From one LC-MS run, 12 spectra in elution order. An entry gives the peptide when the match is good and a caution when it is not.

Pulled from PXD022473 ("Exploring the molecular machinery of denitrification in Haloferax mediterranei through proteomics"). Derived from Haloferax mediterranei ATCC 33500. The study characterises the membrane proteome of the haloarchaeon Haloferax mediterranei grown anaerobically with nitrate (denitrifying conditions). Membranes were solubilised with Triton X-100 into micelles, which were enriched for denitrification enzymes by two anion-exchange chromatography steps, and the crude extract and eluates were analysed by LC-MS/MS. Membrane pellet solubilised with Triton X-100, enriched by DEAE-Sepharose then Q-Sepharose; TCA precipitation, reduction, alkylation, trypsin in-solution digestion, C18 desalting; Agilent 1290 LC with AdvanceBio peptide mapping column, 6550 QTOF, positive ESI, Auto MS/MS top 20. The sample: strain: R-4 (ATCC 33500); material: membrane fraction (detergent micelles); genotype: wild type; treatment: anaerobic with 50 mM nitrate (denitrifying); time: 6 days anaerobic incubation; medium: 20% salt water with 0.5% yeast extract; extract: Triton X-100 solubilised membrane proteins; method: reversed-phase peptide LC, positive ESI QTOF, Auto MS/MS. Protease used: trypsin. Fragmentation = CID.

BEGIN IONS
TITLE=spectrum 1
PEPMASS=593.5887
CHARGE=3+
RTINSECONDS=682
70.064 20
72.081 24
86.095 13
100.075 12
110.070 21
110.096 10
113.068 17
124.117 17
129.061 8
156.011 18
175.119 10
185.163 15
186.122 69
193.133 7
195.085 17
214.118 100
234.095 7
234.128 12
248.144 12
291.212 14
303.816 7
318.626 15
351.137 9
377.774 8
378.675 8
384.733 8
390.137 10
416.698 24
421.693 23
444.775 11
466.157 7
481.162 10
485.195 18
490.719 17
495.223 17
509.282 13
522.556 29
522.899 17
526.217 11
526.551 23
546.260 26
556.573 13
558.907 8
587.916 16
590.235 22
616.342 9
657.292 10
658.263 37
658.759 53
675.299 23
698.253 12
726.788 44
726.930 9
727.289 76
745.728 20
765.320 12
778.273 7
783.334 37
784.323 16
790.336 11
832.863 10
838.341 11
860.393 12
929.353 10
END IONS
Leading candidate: NVIHGSDHEDEGANER
Est. probability: 0.90
Monoisotopic mass: 1777.7616 Da
Precursor mass error: -9.7 ppm
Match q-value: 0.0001
From protein: Nucleoside diphosphate kinase (ndk, I3R868)
Residues the ladder does not order: G5-H8, G12-E15
Marked peaks: 72.081: immonium V; 86.095: immonium L/I; 110.070: immonium H; 175.119: y1; 186.122: a2; 214.118: b2; 421.693: b8-H2O++; 495.223: b9++; 522.556: y14+++; 546.260: y5; 587.916: precursor-NH3+++; 657.292: y6-H2O; 658.263: y12++; 675.299: y6; 726.788: y13++; 727.289: y13++ iso1; 783.334: y14++; 790.336: y7; 832.863: y15++; 860.393: b8

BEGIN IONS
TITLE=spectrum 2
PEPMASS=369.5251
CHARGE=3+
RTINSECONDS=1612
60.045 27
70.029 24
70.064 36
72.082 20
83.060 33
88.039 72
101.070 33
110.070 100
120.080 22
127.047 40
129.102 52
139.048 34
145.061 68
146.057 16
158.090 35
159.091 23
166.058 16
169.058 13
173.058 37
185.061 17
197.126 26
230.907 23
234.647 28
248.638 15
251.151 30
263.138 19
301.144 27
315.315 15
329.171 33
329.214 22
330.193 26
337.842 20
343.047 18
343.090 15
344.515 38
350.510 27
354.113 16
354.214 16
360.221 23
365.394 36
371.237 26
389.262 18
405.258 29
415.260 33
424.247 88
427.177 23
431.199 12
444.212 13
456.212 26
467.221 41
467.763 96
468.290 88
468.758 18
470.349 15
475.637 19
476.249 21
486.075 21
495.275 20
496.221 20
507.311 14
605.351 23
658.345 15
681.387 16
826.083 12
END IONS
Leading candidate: GDSELHPPVR
Est. probability: 0.95
Monoisotopic mass: 1105.5516 Da
Precursor mass error: +1.7 ppm
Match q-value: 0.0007
From protein: 3-isopropylmalate dehydratase (HFX_1652, I3R548)
Residues the ladder does not order: G1-D2, E4-L5, P8-R10
Marked peaks: 60.045: immonium S; 70.064: immonium P; 72.082: immonium V; 88.039: immonium D; 110.070: immonium H; 145.061: a2; 158.090: y1-NH3; 173.058: b2; 234.647: y4++; 354.214: y3-NH3; 371.237: y3; 424.247: y7++; 467.221: internal SELH; 467.763: y8++; 468.290: y4; 605.351: y5

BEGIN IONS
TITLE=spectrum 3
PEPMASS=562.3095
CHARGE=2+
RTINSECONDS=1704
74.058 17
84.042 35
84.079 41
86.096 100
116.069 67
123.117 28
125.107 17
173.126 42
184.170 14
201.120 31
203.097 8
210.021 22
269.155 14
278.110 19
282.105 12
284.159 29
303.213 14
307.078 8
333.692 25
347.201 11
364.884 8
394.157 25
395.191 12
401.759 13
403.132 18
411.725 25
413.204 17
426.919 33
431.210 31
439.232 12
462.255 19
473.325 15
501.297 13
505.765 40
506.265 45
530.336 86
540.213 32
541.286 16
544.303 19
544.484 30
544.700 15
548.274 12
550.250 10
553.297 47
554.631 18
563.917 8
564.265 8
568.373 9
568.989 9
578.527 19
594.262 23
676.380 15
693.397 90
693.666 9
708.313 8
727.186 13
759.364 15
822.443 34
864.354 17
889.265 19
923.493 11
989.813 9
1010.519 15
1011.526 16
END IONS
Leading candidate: LSTEYGGLKR
Est. probability: 0.99
Monoisotopic mass: 1122.6033 Da
Precursor mass error: +1.0 ppm
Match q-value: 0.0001
From protein: Small ribosomal subunit protein eS19 (rps19R, I3R5X7)
Residues the ladder does not order: K9-R10
Marked peaks: 74.058: immonium T; 84.079: immonium K-NH3; 86.096: immonium L/I; 173.126: a2; 201.120: b2; 278.110: internal YGG; 284.159: b3-H2O; 303.213: y2; 347.201: y6++; 394.157: internal TEY; 411.725: y7++; 413.204: b4-H2O; 431.210: b4; 462.255: y8++; 473.325: y4; 505.765: y9++; 506.265: y9++ iso1; 530.336: y5; 553.297: precursor-H2O++; 594.262: b5; 676.380: y6-NH3; 693.397: y6; 708.313: b7; 822.443: y7; 923.493: y8; 1010.519: y9; 1011.526: y9 iso1

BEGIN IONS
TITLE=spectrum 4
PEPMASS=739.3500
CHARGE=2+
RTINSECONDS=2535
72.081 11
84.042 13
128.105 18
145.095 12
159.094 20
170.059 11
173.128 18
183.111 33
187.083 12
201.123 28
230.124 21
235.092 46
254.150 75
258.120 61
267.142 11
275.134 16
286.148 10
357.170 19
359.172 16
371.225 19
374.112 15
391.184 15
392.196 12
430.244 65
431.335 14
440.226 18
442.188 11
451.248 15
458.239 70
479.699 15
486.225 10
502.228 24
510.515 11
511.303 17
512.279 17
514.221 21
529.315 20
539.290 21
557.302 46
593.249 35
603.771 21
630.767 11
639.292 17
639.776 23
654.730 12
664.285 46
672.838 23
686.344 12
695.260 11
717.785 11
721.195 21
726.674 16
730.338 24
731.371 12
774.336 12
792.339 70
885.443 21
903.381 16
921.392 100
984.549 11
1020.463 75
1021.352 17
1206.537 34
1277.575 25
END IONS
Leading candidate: VTAWVEQASDRTD
Est. probability: 0.99
Monoisotopic mass: 1476.6845 Da
Precursor mass error: +0.6 ppm
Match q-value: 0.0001
From protein: Poly(3-hydroxyalkanoate) polymerase subunit PhaC (phaC, I3R9Z4)
Residues the ladder does not order: V1-T2, S9-R11
Marked peaks: 72.081: immonium V; 159.094: immonium W; 173.128: a2; 183.111: b2-H2O; 201.123: b2; 235.092: y2; 254.150: b3-H2O; 359.172: internal TAW; 430.244: a4; 440.226: b4-H2O; 458.239: b4; 502.228: y9-NH3++; 529.315: a5; 539.290: b5-H2O; 557.302: b5; 593.249: y5; 603.771: y10++; 630.767: y11-NH3++; 639.292: y11++; 664.285: y6; 672.838: b12++; 686.344: b6; 730.338: precursor-H2O++; 774.336: y7-H2O; 792.339: y7; 885.443: b8; 903.381: y8-H2O; 921.392: y8; 1020.463: y9; 1206.537: y10; 1277.575: y11

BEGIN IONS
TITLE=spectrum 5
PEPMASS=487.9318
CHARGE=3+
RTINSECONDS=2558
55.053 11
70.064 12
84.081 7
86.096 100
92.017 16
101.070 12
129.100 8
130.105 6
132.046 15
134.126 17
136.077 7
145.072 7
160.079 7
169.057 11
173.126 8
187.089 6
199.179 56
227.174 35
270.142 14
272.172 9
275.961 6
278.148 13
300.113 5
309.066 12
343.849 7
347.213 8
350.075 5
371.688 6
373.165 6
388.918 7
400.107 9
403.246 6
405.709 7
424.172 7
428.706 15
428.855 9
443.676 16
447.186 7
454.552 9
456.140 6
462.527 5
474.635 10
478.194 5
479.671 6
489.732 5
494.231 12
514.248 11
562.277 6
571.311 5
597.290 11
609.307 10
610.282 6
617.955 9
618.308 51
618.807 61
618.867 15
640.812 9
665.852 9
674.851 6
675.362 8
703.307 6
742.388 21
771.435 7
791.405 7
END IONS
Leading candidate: LIAGLDHPNEGAVR
Est. probability: 0.60
Marked peaks: 70.064: immonium P; 86.096: immonium L/I; 199.179: a2; 227.174: b2; 609.307: y12-H2O++; 618.308: y12++; 618.807: y12++ iso1; 665.852: y13-H2O++; 674.851: y13++; 742.388: y7

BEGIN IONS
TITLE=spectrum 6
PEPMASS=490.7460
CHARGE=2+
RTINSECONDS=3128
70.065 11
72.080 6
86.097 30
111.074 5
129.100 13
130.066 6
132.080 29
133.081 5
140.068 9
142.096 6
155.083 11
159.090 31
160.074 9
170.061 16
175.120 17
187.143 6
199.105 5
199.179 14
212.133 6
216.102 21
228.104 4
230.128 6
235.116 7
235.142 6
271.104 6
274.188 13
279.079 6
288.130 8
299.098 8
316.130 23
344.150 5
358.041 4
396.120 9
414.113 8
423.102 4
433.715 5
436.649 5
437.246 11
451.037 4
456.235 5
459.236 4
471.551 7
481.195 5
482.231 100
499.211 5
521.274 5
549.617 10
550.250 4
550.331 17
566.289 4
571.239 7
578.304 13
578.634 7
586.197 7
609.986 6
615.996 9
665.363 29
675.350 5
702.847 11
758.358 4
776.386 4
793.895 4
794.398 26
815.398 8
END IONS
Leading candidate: WEDLYVR
Est. probability: 0.99
Monoisotopic mass: 979.4763 Da
Precursor mass error: +1.1 ppm
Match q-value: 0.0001
From protein: Uncharacterized protein (HFX_0813, I3R2S5)
Residues the ladder does not order: none
Marked peaks: 72.080: immonium V; 86.097: immonium L/I; 159.090: immonium W; 175.120: y1; 274.188: y2; 288.130: a2; 316.130: b2; 437.246: y3; 482.231: precursor-NH3++; 550.331: y4; 665.363: y5; 776.386: y6-H2O; 794.398: y6

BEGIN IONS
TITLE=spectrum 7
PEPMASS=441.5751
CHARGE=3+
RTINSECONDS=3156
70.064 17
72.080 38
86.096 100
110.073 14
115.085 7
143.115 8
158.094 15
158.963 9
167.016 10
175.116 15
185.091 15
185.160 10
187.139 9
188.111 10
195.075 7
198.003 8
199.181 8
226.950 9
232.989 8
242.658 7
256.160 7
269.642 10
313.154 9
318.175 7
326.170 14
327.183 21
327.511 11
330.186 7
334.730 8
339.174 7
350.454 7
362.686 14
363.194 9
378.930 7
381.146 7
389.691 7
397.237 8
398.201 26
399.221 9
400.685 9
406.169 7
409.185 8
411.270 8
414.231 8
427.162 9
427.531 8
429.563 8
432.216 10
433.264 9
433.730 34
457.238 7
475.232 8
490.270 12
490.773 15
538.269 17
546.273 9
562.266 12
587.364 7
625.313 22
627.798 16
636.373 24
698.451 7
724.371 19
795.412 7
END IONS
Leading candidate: ETLLAAVSPHER
Est. probability: 0.99
Monoisotopic mass: 1321.6990 Da
Precursor mass error: +3.4 ppm
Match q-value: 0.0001
From protein: Molybdenum cofactor biosynthesis protein MoaA (moeA2, I3R6Z1)
Residues the ladder does not order: E1-L3, P9-E11
Marked peaks: 70.064: immonium P; 72.080: immonium V; 86.096: immonium L/I; 110.073: immonium H; 158.094: y1-NH3; 175.116: y1; 185.091: internal SP; 269.642: y4++; 313.154: y5++; 326.170: b3-H2O; 327.183: y9+++; 362.686: y6++; 389.691: y7-NH3++; 398.201: y7++; 433.730: y8++; 490.270: y9++; 538.269: y4; 625.313: y5; 724.371: y6; 795.412: y7

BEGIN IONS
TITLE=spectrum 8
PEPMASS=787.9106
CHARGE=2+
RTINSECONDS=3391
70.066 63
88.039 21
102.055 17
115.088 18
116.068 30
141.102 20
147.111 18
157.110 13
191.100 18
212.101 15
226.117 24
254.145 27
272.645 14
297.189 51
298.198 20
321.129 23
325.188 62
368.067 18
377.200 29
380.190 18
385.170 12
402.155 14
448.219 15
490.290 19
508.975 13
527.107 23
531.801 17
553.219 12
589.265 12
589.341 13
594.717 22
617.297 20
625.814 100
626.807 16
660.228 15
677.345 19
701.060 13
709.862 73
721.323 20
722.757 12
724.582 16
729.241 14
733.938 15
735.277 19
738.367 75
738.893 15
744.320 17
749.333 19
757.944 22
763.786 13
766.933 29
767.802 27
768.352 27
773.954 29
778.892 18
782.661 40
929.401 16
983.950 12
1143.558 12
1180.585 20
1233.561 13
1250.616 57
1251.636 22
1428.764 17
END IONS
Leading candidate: VGPAPNSGLYEITEK
Est. probability: 0.99
Monoisotopic mass: 1573.7988 Da
Precursor mass error: +5.0 ppm
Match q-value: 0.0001
From protein: ArsR family transcriptional regulator (HFX_2106, I3R6D7)
Residues the ladder does not order: P5-E11, T13-E14
Marked peaks: 70.066: immonium P; 102.055: immonium E; 147.111: y1; 226.117: internal GPA; 254.145: b3; 297.189: a4; 325.188: b4; 377.200: y3; 380.190: internal PAPN; 490.290: y4; 617.297: y11-NH3++; 625.814: y11++; 709.862: y13++; 738.367: y14++; 778.892: precursor-H2O++; 1180.585: b12-H2O; 1250.616: y11

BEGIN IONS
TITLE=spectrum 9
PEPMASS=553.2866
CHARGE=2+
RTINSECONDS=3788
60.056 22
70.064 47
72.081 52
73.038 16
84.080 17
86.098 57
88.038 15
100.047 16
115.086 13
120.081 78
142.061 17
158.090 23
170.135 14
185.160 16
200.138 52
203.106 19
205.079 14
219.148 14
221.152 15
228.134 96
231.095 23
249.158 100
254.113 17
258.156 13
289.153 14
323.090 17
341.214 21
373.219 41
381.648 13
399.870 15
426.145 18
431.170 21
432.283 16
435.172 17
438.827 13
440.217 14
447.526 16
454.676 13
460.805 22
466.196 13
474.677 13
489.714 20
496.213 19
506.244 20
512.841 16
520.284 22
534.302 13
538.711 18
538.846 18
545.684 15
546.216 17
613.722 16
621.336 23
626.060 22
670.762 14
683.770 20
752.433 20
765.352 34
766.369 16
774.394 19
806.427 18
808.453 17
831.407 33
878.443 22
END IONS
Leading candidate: NLLANFEER
Est. probability: 0.70
Marked peaks: 86.098: immonium L/I; 120.081: immonium F; 158.090: y1-NH3; 200.138: a2; 228.134: b2; 341.214: b3; 765.352: y6; 878.443: y7

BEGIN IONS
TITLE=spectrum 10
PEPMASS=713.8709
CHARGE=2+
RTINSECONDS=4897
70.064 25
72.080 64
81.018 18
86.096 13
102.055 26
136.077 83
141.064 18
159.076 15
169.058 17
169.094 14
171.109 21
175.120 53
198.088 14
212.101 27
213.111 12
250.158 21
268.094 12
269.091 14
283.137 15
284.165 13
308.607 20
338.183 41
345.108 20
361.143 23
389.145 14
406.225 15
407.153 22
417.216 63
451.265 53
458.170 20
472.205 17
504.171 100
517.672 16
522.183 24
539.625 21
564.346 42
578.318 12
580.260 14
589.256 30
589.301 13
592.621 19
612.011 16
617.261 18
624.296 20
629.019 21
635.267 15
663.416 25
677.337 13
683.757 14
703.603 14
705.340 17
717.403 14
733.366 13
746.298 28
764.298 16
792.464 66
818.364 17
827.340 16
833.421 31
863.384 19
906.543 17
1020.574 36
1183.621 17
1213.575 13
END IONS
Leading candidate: EGGYDIEVILYR
Est. probability: 0.90
Monoisotopic mass: 1425.7140 Da
Precursor mass error: +9.3 ppm
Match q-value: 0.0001
From protein: PGF-CTERM sorting domain-containing protein (HFX_2555, I3R7M6)
Residues the ladder does not order: E1-G3
Marked peaks: 72.080: immonium V; 86.096: immonium L/I; 102.055: a1; 136.077: immonium Y; 159.076: a2; 169.058: b2-H2O; 175.120: y1; 338.183: y2; 389.145: b4-H2O; 407.153: b4; 451.265: y3; 504.171: b5-H2O; 522.183: b5; 564.346: y4; 617.261: b6-H2O; 635.267: b6; 663.416: y5; 705.340: precursor-NH3++; 746.298: b7-H2O; 764.298: b7; 792.464: y6; 863.384: b8; 1020.574: y8; 1183.621: y9

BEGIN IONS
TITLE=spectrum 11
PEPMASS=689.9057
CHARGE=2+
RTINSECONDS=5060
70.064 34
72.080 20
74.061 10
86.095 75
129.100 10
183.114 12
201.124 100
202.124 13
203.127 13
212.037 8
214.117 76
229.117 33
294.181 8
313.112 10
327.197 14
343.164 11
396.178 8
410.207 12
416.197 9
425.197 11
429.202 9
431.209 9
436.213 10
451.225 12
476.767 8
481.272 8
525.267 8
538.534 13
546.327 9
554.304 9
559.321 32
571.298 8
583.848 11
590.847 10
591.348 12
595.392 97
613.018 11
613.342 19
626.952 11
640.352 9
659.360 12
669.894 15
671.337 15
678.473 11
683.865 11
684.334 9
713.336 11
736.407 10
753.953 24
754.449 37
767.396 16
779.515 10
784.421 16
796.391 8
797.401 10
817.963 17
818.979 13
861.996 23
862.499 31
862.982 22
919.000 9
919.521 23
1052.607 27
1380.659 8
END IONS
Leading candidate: VNIGDTAIPPLLR
Est. probability: 0.90
Monoisotopic mass: 1377.7980 Da
Precursor mass error: -0.8 ppm
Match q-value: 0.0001
From protein: Uncharacterized protein (E6P09_19060, A0A4P8PCL7)
Residues the ladder does not order: V1-N2, G4-T6, P9-R13
Marked peaks: 70.064: immonium P; 72.080: immonium V; 74.061: immonium T; 86.095: immonium L/I; 214.117: b2; 327.197: b3; 595.392: y5; 671.337: b7; 767.396: b8-NH3; 779.515: y7; 784.421: b8; 1052.607: y10

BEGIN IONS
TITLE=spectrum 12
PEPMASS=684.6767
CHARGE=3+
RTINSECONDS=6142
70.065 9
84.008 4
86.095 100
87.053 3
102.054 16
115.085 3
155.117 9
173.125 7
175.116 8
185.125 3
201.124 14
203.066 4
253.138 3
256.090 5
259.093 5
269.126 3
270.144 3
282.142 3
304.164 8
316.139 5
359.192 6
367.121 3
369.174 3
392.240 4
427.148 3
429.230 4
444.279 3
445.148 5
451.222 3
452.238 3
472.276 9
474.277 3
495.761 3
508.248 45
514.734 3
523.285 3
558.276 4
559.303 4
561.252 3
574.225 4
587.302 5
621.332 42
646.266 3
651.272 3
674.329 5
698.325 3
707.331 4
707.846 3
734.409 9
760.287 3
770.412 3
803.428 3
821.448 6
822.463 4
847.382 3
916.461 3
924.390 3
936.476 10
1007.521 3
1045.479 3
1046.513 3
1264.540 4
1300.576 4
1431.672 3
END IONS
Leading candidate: LSSALSDLEEADSLIGFER
Est. probability: 0.99
Monoisotopic mass: 2051.0059 Da
Precursor mass error: +1.2 ppm
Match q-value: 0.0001
From protein: A-type ATP synthase subunit C (atpC, I3R1C9)
Residues the ladder does not order: L1-S2, S3-A4, L8-E9
Marked peaks: 86.095: immonium L/I; 102.054: immonium E; 173.125: a2; 175.116: y1; 201.124: b2; 203.066: internal SD; 259.093: internal EE; 270.144: b3-H2O; 304.164: y2; 359.192: b4; 429.230: internal LSDL; 444.279: a5; 451.222: y3; 472.276: b5; 508.248: y4; 559.303: b6; 621.332: y5; 674.329: b7; 734.409: y6; 803.428: y7-H2O; 821.448: y7; 916.461: b9; 936.476: y8; 1007.521: y9; 1045.479: b10; 1300.576: b13-H2O; 1431.672: b14